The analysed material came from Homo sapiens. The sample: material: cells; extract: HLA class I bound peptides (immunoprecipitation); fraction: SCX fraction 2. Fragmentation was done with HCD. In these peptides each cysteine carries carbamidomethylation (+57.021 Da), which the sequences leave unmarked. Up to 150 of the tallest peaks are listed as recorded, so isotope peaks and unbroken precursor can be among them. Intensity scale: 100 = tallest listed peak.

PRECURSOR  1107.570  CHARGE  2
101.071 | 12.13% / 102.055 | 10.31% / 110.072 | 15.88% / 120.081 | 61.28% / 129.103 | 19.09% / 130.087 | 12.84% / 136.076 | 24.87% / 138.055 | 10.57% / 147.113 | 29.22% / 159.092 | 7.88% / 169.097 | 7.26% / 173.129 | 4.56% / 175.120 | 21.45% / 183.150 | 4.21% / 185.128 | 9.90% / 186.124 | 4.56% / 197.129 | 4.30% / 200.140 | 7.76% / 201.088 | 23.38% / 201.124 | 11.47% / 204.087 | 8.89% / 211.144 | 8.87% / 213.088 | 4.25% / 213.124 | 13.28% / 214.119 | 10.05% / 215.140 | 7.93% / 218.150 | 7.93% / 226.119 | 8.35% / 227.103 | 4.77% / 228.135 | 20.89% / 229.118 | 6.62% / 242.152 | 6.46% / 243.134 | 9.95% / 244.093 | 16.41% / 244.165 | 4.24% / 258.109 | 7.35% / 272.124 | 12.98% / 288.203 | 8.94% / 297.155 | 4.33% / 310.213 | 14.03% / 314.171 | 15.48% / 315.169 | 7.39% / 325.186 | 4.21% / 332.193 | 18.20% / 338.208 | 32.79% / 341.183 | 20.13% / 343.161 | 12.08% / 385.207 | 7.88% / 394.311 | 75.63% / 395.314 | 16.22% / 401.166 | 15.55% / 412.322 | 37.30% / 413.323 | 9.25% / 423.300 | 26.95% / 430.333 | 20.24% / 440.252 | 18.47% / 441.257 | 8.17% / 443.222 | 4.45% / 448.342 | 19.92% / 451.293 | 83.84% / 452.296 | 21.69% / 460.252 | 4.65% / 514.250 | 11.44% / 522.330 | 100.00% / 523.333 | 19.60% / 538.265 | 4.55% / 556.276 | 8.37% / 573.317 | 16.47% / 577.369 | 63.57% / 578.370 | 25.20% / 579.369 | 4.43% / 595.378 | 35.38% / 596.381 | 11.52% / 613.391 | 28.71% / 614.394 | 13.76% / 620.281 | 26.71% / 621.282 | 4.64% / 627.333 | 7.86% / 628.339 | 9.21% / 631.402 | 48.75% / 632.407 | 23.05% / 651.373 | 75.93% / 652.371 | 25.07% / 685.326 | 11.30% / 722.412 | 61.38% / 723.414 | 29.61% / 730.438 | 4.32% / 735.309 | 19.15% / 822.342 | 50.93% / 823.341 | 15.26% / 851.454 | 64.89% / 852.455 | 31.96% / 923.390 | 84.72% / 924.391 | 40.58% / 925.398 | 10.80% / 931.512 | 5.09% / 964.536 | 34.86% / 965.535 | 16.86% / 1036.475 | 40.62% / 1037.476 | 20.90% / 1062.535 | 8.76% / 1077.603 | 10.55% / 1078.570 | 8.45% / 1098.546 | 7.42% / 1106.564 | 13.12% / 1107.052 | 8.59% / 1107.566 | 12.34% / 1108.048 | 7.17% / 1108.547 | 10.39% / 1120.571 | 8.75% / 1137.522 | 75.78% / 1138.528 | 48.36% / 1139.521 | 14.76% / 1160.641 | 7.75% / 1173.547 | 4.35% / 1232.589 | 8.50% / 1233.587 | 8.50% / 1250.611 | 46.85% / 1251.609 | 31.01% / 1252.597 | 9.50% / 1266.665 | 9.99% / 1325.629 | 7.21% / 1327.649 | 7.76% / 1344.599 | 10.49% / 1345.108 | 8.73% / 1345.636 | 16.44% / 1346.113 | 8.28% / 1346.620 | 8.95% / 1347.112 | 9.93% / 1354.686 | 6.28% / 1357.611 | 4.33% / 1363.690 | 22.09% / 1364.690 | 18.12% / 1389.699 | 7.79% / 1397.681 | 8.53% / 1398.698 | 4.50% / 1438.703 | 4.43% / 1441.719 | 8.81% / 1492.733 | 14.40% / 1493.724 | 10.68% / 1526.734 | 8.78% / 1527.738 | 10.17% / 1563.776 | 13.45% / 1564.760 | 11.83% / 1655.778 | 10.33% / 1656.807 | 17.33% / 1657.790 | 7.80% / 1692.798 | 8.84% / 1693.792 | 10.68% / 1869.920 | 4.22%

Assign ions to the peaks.
- y1 +K, 147.113
- y2 +A, 218.150
- y3 +N, 332.193
- y4 +Q, 460.252
- y5 +C, 620.281
- y6 +D, 735.309
- y7 +S, 822.342
- y8 +T, 923.390
- y9 +L, 1036.475
- y10 +T, 1137.522
- y11 +L, 1250.611
- y12 +L, 1363.690
- y13 +E, 1492.733
- y14 +A, 1563.776
- y15 +E, 1692.798
- b3 +(-17.03)-QLL, 338.208
- b4 +L, 451.293
- b5 +A, 522.330
- b6 +E, 651.373
- b7 +A, 722.412
- b8 +E, 851.454
- b9 +L, 964.536
- y1-H2O, 129.103
- y1-NH3, 130.087
- y2-H2O, 200.140
- y2-NH3, 201.124
- y3-NH3, 315.169
- y4-NH3, 443.222
- y11-H2O, 1232.589
- y11-NH3, 1233.587
- a2, 197.129
- a3, 310.213
- a4, 423.300
- precursor^2, 1107.566
- int LA, 185.128
- int AE, 201.088
- int LT, 215.140
- int EL, 243.134
- int AEA, 272.124
- int LAE, 314.171
- int LAEA, 385.207
- int AEAE, 401.166
- imm. Q, 101.071
- imm. E, 102.055
- b4 iso1, 452.296
- b5 iso1, 523.333
- y5 iso1, 621.282
- b6 iso1, 652.371
- b7 iso1, 723.414
- y7 iso1, 823.341
- b8 iso1, 852.455
- y8 iso1, 924.391
- y8 iso2, 925.398
- b9 iso1, 965.535
- y9 iso1, 1037.476
- y10 iso1, 1138.528
- y10 iso2, 1139.521
- y11 iso1, 1251.609
- y12 iso1, 1364.690
- y13 iso1, 1493.724
- y15 iso1, 1693.792

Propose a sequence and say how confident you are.
  (-17.03)-QLLLAEAELLTLTSDCQNAK [99%]

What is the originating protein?
Ectopic P granules protein 5 homolog (EPG5, Q9HCE0), residues 303 to 322.

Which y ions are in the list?
y1, y2, y3, y4, y5, y6, y7, y8, y9, y10, y11, y12, y13, y14 and y15.

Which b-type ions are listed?
b3, b4, b5, b6, b7, b8 and b9.

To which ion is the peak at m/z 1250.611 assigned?
For m/z 1250.611, the assignment is y11: the last 11 residues (LTLTSDCQNAK), charge 1+.